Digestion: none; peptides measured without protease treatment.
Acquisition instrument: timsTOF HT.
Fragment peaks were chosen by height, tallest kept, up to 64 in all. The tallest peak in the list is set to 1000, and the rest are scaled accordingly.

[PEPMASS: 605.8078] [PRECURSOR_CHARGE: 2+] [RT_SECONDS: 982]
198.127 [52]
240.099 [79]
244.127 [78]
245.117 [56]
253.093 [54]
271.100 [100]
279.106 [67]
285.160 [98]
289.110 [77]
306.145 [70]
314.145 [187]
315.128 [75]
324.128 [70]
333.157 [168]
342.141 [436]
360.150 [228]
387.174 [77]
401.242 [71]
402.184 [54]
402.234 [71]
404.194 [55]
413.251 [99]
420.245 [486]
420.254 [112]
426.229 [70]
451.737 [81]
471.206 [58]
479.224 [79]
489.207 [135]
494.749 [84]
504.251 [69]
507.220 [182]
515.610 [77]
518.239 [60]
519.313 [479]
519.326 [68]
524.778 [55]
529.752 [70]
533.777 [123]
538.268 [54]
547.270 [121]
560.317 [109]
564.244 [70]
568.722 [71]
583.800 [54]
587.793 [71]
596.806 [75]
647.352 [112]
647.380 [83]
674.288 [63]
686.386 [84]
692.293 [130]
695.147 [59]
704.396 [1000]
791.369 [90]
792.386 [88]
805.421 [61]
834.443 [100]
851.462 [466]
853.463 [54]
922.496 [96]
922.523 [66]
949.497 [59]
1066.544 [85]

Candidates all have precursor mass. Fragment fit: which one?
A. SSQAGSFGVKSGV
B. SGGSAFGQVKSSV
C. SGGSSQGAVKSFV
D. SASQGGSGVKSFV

B, SGGSAFGQVKSSV. Series b and y, matched ions: 1 for A, 16 for B, 5 for C and 1 for D.

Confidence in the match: 99%
Fragment matches: [(271.100, "b4-H2O"), (289.110, "b4"), (306.145, "internal SAF"), (333.157, "internal FGQ"), (342.141, "b5-H2O"), (360.150, "b5"), (402.234, "y4-H2O"), (404.194, "internal AFGQ"), (413.251, "internal GQVK"), (420.245, "y4"), (426.229, "y8++"), (479.224, "a6"), (489.207, "b6-H2O"), (494.749, "b11-H2O++"), (507.220, "b6"), (519.313, "y5"), (524.778, "y11-H2O++"), (533.777, "y11++"), (538.268, "b12-H2O++"), (547.270, "b12++"), (564.244, "b7"), (596.806, "precursor-H2O++"), (647.380, "y6"), (674.288, "b8-H2O"), (686.386, "y7-H2O"), (692.293, "b8"), (704.396, "y7"), (791.369, "b9"), (834.443, "y8-NH3"), (851.462, "y8"), (922.496, "y9"), (1066.544, "y11")]